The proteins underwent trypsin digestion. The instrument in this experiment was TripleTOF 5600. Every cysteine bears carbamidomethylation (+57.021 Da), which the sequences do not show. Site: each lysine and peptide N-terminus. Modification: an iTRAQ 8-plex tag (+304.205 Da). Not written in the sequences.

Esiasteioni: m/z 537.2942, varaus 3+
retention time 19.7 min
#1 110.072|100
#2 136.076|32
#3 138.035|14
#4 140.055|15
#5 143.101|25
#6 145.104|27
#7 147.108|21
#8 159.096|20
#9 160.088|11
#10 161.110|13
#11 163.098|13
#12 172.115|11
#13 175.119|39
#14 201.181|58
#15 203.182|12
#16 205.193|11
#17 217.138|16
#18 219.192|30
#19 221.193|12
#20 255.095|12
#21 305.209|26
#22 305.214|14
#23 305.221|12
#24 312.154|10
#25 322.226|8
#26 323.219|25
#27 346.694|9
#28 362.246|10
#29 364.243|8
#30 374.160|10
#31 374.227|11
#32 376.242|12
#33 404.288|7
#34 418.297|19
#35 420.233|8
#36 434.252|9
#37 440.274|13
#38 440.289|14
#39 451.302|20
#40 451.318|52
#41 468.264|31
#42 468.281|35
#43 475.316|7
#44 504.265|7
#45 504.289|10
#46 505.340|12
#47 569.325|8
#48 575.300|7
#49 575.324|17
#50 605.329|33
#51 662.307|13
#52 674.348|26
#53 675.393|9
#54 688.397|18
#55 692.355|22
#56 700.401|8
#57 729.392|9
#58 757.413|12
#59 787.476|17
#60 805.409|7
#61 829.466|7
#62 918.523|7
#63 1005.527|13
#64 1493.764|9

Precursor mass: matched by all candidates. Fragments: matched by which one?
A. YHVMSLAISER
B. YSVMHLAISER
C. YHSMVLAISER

Selected: C, YHSMVLAISER.

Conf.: confident
Labelled peaks: [(110.072, "immonium H"), (136.076, "immonium Y"), (175.119, "y1"), (305.214, "cleaved tag"), (346.694, "b3++"), (374.160, "y3-NH3"), (440.274, "a1"), (468.281, "b1"), (504.289, "y4"), (575.324, "y5"), (605.329, "b2"), (674.348, "b3-H2O"), (688.397, "y6"), (692.355, "b3"), (787.476, "y7"), (805.409, "b4-H2O"), (918.523, "y8"), (1005.527, "y9")]